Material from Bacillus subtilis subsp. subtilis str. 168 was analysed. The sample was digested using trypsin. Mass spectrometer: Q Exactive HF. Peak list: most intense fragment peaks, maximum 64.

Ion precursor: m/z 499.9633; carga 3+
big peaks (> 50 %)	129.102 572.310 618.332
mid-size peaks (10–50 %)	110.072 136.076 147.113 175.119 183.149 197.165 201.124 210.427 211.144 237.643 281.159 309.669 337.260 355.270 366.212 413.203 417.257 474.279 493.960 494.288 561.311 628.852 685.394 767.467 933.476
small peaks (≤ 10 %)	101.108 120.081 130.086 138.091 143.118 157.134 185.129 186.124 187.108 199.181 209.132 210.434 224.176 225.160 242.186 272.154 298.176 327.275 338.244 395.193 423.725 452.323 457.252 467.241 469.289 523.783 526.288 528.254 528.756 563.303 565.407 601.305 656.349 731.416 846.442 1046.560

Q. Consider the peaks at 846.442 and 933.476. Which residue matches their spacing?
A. With a residue mass of 87.032, serine (S) matches the gap of 87.034.

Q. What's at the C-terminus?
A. That is arginine (R).

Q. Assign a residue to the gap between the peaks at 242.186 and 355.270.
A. Observed difference: 113.084. Matching residue: leucine or isoleucine (L/I). Residue mass: 113.084.

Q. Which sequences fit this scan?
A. KLLPLSDLGSGGGKR (prob. 99%)

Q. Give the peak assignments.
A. 101.108 [a1] | 175.119 [y1] | 183.149 [internal-LP-CO] | 186.124 [internal-GK] | 201.124 [internal-LS] | 209.132 [y4++] | 211.144 [internal-LP] | 224.176 [b2-H2O] | 225.160 [b2-NH3] | 237.643 [y5++] | 242.186 [b2] | 272.154 [y6-H2O++] | 281.159 [y6++] | 298.176 [internal-PLS] | 309.669 [y7++] | 327.275 [a3] | 337.260 [b3-H2O] | 338.244 [b3-NH3] | 355.270 [b3] | 366.212 [y8++] | 413.203 [internal-PLSD] | 417.257 [y4] | 423.725 [y9++] | 452.323 [b4] | 457.252 [y5-NH3] | 467.241 [y10++] | 469.289 [b9++] | 474.279 [y5] | 493.960 [prec-H2O+++] | 494.288 [prec-NH3+++] | 523.783 [y11++] | 526.288 [internal-PLSDL] | 561.311 [y6] | 563.303 [y12-H2O++] | 565.407 [b5] | 572.310 [y12++] | 601.305 [y7-NH3] | 618.332 [y7] | 628.852 [y13++] | 685.394 [y14++] | 731.416 [y8] | 767.467 [b7] | 846.442 [y9] | 933.476 [y10] | 1046.560 [y11]

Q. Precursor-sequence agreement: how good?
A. From the calculated m/z, 499.9631, an error of +0.4 ppm follows.

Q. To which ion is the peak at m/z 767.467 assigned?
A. m/z 767.467: b7, the first 7 residues (KLLPLSD), charge 1+.

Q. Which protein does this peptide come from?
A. ATP synthase gamma chain (atpG, P37810), residues 187 to 201.